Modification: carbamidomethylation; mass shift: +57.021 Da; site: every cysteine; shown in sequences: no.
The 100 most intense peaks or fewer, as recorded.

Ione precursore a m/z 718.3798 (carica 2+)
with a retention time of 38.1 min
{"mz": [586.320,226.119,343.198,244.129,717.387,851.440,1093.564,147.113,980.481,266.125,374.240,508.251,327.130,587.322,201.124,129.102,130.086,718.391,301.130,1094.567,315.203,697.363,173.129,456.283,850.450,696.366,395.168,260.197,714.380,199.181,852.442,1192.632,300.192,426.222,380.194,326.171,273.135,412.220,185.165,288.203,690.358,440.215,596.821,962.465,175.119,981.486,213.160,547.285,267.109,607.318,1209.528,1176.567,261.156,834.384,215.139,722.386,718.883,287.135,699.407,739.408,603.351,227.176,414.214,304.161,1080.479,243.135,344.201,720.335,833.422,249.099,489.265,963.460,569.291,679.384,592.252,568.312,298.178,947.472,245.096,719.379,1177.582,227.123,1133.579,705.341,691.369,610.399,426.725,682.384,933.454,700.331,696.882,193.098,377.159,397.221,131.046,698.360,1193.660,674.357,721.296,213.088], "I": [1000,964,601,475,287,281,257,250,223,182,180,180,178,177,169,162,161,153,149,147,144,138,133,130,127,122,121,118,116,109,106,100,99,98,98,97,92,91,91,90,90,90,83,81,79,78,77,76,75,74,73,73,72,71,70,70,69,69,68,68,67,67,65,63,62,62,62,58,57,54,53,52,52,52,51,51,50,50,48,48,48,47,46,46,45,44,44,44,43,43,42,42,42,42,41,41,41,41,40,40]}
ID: [Carbamyl]-SLVLEHQPDNIK (confident, 99%)
PTMs: carbamylation on the N-terminus; Chemical formula: C62H102N18O21; Monoisotopic mass: 1434.7467 Da; Precursor error: -1.1 ppm; Matched intensity: 69%; Bond coverage: 11 of 11; Source protein: Peptidyl-prolyl cis-trans isomerase FKBP8 (FKBP8, Q14318); Residues: 296-307; Order not shown by the fragments: none
Peak annotations: y1 = 147.11, y2 = 260.20, y3 = 374.24, y4 = 489.27, y5 = 586.32, y6 = 714.38, y7 = 851.44, y7(2+) = 426.22, y8 = 980.48, y9 = 1093.56, y9(2+) = 547.29, y10 = 1192.63, y10(2+) = 596.82, b1 = 131.05, b2 = 244.13, b3 = 343.20, b4 = 456.28, b6 = 722.39, b7 = 850.45, b10 = 1176.57, y1-18 = 129.10, y1-17 = 130.09, y5-18 = 568.31, y5-17 = 569.29, y6-18 = 696.37, y8-18 = 962.47, b2-18 = 226.12, b7-17 = 833.42, a3 = 315.20, int. LV-28 = 185.17, int. PD = 213.09, int. LV = 213.16, int. LE-28 = 215.14, int. LE = 243.14, int. EH-18 = 249.10, int. HQ = 266.13, int. EH = 267.11, int. PDN = 327.13, int. EHQ-18 = 377.16, int. LEH = 380.19, int. EHQ = 395.17, int. PDNI = 440.22, int. LEHQ = 508.25, b2-18 M+1 = 227.12, b3 M+1 = 344.20, y7(2+) M+1 = 426.73, y5 M+1 = 587.32, y7 M+1 = 852.44, y8-18 M+1 = 963.46, y8 M+1 = 981.49, y9 M+1 = 1094.57

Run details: In terms of species, the sample is from Homo sapiens. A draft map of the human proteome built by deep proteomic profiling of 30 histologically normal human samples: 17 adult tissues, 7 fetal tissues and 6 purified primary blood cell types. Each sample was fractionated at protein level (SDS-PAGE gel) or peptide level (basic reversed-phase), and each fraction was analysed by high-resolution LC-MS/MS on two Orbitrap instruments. Sample conditions: clinical group: histologically normal; time: adult; material: monocytes; extract: basic reversed-phase peptide fractionation; method: basic reversed-phase fractionation, LTQ Orbitrap Elite; fraction: 18. The method of fragmentation was HCD.